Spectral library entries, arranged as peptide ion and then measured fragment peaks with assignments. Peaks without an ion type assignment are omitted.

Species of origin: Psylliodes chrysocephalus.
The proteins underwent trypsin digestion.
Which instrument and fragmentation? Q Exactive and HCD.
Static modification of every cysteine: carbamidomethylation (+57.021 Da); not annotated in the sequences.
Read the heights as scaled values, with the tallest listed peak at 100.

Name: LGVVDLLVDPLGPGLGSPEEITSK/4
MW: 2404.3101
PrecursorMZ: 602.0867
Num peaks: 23
212.103 16 int. GPG
234.144 16 y2
270.181 18 b3
325.188 16 int. LGPG
328.185 17 int. VDL
335.192 23 y3
342.201 16 int. DLL
402.211 100 y7 2+
466.264 16 b5-H2O
484.277 21 b5
569.365 11 a6
577.317 17 y5
597.359 38 b6
607.817 18 y12 2+
706.359 16 y6
710.446 34 b7
741.396 25 y15 2+
789.896 15 y16-H2O 2+
803.415 66 y7
890.450 19 y8
929.469 13 y9-H2O
947.471 36 y9
1214.613 17 y12
How sure: 0.99

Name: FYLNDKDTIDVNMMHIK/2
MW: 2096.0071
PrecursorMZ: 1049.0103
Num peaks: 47
147.113 12 y1
223.155 12 int. HI-CO
244.129 11 int. DK
251.151 19 int. HI
260.198 19 y2
283.144 77 a2
311.139 100 b2
343.161 15 int. LND
358.171 6 int. NDK
397.256 50 y3
424.224 19 b3
506.222 4 int. YLND
528.297 28 y4
538.266 6 b4
653.292 18 b5
659.336 15 y5
719.851 21 b12 2+
722.864 16 y12 2+
773.376 38 y6
780.382 11 y13 2+
785.368 14 b13 2+
828.889 14 y14-NH3 2+
837.402 30 y14 2+
872.451 39 y7
885.438 6 y15-NH3 2+
893.942 43 y15 2+
896.416 26 b7
919.418 49 b15 2+
975.476 22 y16 2+
975.964 36 b16 2+
979.450 5 b8-H2O
987.476 54 y8
997.465 11 b8
1040.005 24 prec-H2O 2+
1040.501 52 prec-NH3 2+
1092.539 4 b9-H2O
1100.561 25 y9
1110.540 18 b9
1201.607 41 y10
1225.573 22 b10
1299.618 10 y11-NH3
1316.632 72 y11
1324.649 6 b11
1444.733 28 y12
1656.768 11 y14-NH3
1700.769 26 b14
1786.892 4 y15
How sure: 0.99

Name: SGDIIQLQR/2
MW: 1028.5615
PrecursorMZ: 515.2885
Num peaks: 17
86.097 38 imm L/I
101.072 6 imm Q
145.061 4 b2
175.119 14 y1
199.180 13 int. II-CO
201.123 4 int. DI-CO
214.155 3 int. IQ-CO
227.176 5 int. II
229.118 2 int. DI
242.151 8 int. IQ
260.088 20 b3
303.177 100 y2
345.177 6 a4
373.170 6 b4
416.264 5 y3
544.321 15 y4
657.404 16 y5
How sure: 0.99

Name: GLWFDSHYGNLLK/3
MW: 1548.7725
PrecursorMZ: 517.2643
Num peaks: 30
110.072 6 imm H
120.081 16 imm F
129.102 19 y1-H2O
130.086 20 y1-NH3
136.075 11 imm Y
143.118 100 a2
147.113 27 y1
159.092 81 imm W
171.112 16 b2
199.180 24 int. LL-CO
225.098 4 int. SH
227.175 14 int. LL
235.108 4 int. FD-CO
260.197 11 y2
263.101 4 int. FD
272.176 12 int. LW-CO
285.156 4 int. GNL
300.170 10 int. LW
422.738 8 y7 2+
466.252 15 y8 2+
523.767 15 y9 2+
544.346 9 y5
597.300 35 y10 2+
681.829 13 y11-NH3 2+
690.341 15 y11 2+
707.406 15 y6
844.468 5 y7
931.495 4 y8
1046.528 12 y9
1193.585 2 y10
How sure: 0.99

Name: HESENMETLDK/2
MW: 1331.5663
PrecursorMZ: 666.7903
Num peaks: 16
110.072 100 imm H
129.102 17 y1-H2O
130.086 13 y1-NH3
147.113 15 y1
239.113 41 a2
249.098 16 b2-H2O
262.140 32 y2
267.109 98 b2
375.223 10 y3
476.269 9 y4
657.782 13 prec-H2O 2+
658.279 16 prec-NH3 2+
857.316 8 b7
1066.474 59 y9
1186.458 8 b10
1195.513 28 y10
How sure: 0.99